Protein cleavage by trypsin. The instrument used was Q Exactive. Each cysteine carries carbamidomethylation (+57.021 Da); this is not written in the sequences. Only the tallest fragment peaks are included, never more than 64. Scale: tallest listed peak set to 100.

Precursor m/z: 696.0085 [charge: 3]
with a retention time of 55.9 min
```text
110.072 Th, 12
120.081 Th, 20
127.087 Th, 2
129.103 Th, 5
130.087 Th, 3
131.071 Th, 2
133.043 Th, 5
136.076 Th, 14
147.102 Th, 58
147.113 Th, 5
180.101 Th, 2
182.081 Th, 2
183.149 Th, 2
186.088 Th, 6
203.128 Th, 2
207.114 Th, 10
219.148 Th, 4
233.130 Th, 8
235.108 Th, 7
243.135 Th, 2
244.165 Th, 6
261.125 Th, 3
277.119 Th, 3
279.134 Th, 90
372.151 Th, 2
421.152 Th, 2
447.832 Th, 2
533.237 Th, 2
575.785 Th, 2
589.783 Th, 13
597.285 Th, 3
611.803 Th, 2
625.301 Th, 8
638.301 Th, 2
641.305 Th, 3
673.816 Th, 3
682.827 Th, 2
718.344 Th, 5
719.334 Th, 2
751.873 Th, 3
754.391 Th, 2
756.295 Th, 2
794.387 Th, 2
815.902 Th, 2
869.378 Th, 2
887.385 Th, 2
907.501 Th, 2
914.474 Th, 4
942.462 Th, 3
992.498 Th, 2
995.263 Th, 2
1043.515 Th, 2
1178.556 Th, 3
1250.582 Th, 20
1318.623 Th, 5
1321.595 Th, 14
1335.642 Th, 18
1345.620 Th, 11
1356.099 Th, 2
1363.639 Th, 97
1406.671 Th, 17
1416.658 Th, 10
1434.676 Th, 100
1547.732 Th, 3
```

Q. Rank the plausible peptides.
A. IGGEFHLTHGEANAIM(ox)LPY
Certainty: 99%

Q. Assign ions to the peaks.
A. 110.072 -> imm(H) | 120.081 -> imm(F) | 136.076 -> imm(Y) | 182.081 -> y1 | 186.088 -> internal-AN | 261.125 -> y2-H2O | 277.119 -> internal-EF | 279.134 -> y2 | 372.151 -> internal-GEAN | 589.783 -> b11++ | 625.301 -> b12++ | 641.305 -> b6 | 673.816 -> b13-NH3++ | 754.391 -> b7 | 992.498 -> b9 | 1178.556 -> b11 | 1335.642 -> a13 | 1345.620 -> b13-H2O | 1363.639 -> b13 | 1416.658 -> b14-H2O | 1434.676 -> b14

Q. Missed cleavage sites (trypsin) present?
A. Missed sites: 0.